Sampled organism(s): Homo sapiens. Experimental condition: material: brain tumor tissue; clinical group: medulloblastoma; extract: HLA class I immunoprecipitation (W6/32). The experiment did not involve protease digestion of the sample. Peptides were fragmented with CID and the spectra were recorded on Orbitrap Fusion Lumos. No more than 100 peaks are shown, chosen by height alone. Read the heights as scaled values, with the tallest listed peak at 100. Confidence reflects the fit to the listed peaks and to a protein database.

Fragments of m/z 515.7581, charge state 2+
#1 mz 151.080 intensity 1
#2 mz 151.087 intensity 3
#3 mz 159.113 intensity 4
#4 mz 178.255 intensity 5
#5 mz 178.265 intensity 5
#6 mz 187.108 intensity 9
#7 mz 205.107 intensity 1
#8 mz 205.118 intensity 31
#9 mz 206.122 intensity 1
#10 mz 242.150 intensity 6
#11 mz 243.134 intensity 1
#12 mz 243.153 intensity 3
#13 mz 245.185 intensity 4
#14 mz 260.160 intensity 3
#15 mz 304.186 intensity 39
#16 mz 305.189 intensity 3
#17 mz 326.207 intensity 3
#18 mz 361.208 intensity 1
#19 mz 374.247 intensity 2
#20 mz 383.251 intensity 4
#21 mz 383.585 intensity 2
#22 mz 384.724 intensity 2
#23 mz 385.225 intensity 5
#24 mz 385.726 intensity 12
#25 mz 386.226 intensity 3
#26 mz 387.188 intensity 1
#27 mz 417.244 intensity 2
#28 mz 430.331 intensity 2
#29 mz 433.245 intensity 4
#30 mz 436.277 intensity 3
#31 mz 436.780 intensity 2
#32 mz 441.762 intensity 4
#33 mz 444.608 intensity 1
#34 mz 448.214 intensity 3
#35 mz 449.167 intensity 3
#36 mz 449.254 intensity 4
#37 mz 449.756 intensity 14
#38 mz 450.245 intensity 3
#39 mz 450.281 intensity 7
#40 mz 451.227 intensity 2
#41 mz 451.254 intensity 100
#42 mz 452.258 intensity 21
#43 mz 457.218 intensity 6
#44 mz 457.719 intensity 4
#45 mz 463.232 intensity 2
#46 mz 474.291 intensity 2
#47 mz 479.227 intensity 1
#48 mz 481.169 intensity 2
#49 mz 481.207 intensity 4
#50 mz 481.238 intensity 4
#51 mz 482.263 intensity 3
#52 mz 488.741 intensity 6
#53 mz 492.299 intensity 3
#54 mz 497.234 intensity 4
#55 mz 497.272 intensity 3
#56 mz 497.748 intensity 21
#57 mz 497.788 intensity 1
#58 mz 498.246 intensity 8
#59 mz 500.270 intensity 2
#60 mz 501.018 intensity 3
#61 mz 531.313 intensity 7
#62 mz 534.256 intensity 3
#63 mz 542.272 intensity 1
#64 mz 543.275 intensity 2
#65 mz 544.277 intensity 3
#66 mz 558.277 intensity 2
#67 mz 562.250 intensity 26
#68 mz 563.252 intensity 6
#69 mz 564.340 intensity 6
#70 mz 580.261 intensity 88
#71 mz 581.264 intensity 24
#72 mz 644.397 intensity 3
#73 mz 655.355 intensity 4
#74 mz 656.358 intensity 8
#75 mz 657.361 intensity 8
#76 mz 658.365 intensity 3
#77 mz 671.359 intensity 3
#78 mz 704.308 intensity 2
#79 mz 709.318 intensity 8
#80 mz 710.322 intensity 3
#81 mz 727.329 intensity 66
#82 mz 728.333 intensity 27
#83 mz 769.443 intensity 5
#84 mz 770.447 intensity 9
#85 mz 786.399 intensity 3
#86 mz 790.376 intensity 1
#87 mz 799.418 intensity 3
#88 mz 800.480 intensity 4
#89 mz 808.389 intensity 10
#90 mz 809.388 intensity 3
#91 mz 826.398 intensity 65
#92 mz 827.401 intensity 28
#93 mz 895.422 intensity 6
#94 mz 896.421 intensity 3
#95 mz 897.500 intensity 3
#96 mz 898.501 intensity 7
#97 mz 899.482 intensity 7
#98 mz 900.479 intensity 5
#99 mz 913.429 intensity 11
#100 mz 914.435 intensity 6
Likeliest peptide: ESSYIFVSV
P(correct): 0.99
Lower-ranked matches: nothing close
Mods: none; Chemical formula: C48H71N9O16; Theoretical neutral mass: 1029.5019 Da; Mass error: -0.2 ppm; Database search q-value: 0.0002; Protein: Phosphatidylinositol 4,5-bisphosphate 3-kinase catalytic subunit alpha isoform (PIK3CA, P42336); Neutral mass: 1029.502 Da; Order not shown by the fragments: E1-Y4
Identified fragments:
451.254: y4
580.261: b5
727.329: b6
826.398: b7
304.186: y3
205.118: y2
827.401: b7 isotope
728.333: b6 isotope
562.250: b5-H2O
581.264: b5 isotope
452.258: y4 isotope
913.429: b8
808.389: b7-H2O
187.108: y2-H2O
709.318: b6-H2O
914.435: b8 isotope
895.422: b8-H2O
563.252: b5-H2O isotope
564.340: y5
433.245: y4-H2O
305.189: y3 isotope
449.167: b4-H2O
896.421: b8-H2O isotope
809.388: b7-H2O isotope
710.322: b6-H2O isotope
206.122: y2 isotope